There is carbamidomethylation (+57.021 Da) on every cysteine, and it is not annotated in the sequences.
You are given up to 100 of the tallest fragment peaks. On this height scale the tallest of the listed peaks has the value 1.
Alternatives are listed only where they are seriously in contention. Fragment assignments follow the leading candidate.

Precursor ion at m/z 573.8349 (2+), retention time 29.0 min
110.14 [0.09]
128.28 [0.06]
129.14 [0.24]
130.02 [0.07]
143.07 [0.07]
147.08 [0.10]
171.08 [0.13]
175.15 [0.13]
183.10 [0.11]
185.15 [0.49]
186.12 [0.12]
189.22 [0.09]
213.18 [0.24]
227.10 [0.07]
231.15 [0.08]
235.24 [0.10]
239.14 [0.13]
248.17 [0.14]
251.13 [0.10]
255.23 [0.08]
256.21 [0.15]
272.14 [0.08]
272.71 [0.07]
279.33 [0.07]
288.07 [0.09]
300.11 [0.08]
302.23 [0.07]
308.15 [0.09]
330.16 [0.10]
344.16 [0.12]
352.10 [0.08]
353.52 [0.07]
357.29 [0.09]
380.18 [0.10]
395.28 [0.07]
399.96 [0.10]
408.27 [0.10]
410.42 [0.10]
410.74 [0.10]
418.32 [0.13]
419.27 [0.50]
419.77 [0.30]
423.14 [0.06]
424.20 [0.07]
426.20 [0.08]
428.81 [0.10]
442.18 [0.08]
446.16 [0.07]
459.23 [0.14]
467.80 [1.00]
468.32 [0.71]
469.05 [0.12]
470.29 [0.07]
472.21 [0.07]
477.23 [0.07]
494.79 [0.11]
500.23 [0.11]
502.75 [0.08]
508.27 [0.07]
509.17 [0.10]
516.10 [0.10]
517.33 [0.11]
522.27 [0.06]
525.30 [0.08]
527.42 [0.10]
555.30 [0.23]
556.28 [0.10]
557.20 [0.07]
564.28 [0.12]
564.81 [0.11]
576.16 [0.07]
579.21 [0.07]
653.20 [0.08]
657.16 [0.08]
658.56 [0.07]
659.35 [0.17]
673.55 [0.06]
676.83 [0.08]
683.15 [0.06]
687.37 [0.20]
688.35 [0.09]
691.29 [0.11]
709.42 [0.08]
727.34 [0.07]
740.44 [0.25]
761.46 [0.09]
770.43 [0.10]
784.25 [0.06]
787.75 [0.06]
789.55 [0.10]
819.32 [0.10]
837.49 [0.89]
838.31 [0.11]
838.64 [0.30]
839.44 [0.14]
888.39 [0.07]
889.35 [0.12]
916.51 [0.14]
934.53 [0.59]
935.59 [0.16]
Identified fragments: 467.80 (y9^2), 837.49 (y8), 934.53 (y9), 419.27 (y8^2), 185.15 (a2), 740.44 (y7), 213.18 (b2), 129.14 (y1-H2O), 555.30 (y5), 935.59 (y9 iso1), 916.51 (y9-H2O), 248.17 (y2), 418.32 (y4), 838.31 (y8 iso1), 564.81 (prec-H2O^2), 147.08 (y1), 556.28 (y5 iso1), 110.14 (immonium H), 231.15 (y2-NH3)
Best candidate: VIPPGQHGLTK
Match confidence: high
Modifications: none | Molecular formula: C52H87N15O14 | Calculated monoisotopic mass: 1145.6557 Da | Mass error: -0.4 ppm | Share of listed intensity explained: 40% | Observed mass: 1145.655 Da

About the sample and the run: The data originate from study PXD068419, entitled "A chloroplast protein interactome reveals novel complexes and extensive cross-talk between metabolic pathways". Material from Chlamydomonas reinhardtii was analysed. Sample conditions: material: cells; genotype: expressing Venus-3xFLAG-tagged chloroplast protein; treatment: anti-FLAG affinity purification; medium: TP medium, air bubbling, 150 umol photons m-2 s-1 light; extract: FLAG pull-down eluate, in-gel tryptic digest. Protein cleavage by trypsin. MS used: Orbitrap Fusion Lumos. Fragment tolerance: 0.5 m/z.